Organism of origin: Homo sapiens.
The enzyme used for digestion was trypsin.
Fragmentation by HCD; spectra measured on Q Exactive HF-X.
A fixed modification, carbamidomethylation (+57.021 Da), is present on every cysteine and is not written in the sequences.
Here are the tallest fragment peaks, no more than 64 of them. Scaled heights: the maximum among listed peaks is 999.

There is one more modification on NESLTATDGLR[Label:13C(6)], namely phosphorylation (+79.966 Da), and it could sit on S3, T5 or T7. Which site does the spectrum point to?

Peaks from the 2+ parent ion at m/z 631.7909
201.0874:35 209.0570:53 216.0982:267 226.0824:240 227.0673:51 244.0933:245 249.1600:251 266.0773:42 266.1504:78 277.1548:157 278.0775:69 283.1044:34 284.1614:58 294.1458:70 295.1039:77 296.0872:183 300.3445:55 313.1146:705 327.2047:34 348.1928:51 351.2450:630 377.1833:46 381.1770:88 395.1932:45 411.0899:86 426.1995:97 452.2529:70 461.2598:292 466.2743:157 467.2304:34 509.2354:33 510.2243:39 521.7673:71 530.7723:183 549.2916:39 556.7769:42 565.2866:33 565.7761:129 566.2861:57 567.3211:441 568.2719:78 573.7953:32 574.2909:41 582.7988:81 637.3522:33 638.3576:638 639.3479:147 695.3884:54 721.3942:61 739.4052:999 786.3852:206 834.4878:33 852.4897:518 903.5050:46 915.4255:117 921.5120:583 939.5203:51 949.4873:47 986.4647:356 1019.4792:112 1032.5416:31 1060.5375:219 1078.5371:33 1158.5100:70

Judged by b3 at 411.0899, y7 at 739.4052 and y8 at 852.4897, the fit is to S3 and not to T5. Agreement with y6 at 638.3576, y7 at 739.4052 and y8 at 852.4897 is found for S3 but not for T7. The site of modification is S3; the peptide is NES[Phospho]LTATDGLR[Label:13C(6)].

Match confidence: 99%
Assignments: 216.10 is a2 | 226.08 is b2-H2O | 227.07 is b2-NH3 | 244.09 is b2 | 284.16 is y5++ | 313.11 is b3-H3PO4 | 351.25 is y3 | 411.09 is b3 | 426.20 is b4-H3PO4 | 461.26 is y9-H3PO4++ | 466.27 is y4 | 567.32 is y5 | 582.80 is parent-H3PO4++ | 638.36 is y6 | 721.39 is y7-H2O | 739.41 is y7 | 852.49 is y8 | 921.51 is y9-H3PO4 | 1019.48 is y9